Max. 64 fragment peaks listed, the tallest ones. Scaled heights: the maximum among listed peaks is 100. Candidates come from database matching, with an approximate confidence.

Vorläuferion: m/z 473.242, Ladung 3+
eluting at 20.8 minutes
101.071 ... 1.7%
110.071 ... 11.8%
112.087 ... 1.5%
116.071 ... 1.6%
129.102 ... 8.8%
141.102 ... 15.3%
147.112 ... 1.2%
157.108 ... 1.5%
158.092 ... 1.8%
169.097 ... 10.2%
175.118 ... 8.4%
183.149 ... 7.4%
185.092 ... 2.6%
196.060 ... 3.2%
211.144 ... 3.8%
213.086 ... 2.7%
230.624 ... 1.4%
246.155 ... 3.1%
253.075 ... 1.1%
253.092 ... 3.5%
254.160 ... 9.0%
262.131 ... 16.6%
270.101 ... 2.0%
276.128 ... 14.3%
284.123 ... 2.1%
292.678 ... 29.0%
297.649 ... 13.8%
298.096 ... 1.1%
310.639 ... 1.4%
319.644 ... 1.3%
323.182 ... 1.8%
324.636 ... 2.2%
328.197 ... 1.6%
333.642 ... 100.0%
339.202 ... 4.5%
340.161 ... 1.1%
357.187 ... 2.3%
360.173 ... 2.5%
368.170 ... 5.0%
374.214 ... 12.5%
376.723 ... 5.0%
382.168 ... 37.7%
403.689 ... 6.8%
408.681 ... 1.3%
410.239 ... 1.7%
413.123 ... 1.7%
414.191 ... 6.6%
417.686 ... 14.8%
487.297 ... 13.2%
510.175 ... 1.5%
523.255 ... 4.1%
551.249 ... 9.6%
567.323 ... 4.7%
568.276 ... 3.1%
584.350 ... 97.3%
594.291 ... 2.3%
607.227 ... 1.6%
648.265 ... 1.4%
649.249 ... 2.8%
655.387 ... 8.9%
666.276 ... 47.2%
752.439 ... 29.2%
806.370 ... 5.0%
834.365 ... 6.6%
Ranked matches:
1. RPC(cam)HDPAPLQAR	almost certain
Elemental formula: C59H96N22O17S | From protein: Fibroblast growth factor-binding protein 3 (FGFBP3, Q8TAT2) | Protein positions: 122-133 | Taxon: Homo sapiens | Order not fixed by the main ion series: R1-P2
Labelled peaks: 175.12 (y1); 246.16 (y2); 374.21 (y3); 487.30 (y4); 584.35 (y5); 292.68 (y5^2+); 655.39 (y6); 328.20 (y6^2+); 752.44 (y7); 376.72 (y7^2+); 254.16 (b2); 414.19 (b3); 551.25 (b4); 276.13 (b4^2+); 666.28 (b5); 333.64 (b5^2+); 382.17 (b6^2+); 834.37 (b7); 417.69 (b7^2+); 157.11 (y1-H2O); 158.09 (y1-NH3); 357.19 (y3-NH3); 567.32 (y5-NH3); 648.27 (b5-H2O); 649.25 (b5-NH3); 324.64 (b5-H2O^2+); 408.68 (b7-H2O^2+); 523.26 (a4); 806.37 (a7); 141.10 (internal PA-CO); 169.10 (internal PA); 183.15 (internal PL-CO); 185.09 (internal DP-CO); 211.14 (internal PL); 213.09 (internal DP); 253.09 (internal HD); 270.10 (internal C(cam)H-CO); 284.12 (internal DPA); 298.10 (internal C(cam)H); 339.20 (internal PLQ); 410.24 (internal APLQ); 413.12 (internal C(cam)HD); 510.18 (internal PC(cam)HD); 607.23 (internal PC(cam)HDP); 101.07 (immonium Q); 110.07 (immonium H); 112.09 (immonium R-NH3)

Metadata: Source species: Homo sapiens. Digestion protease: trypsin. The fragments were produced by HCD.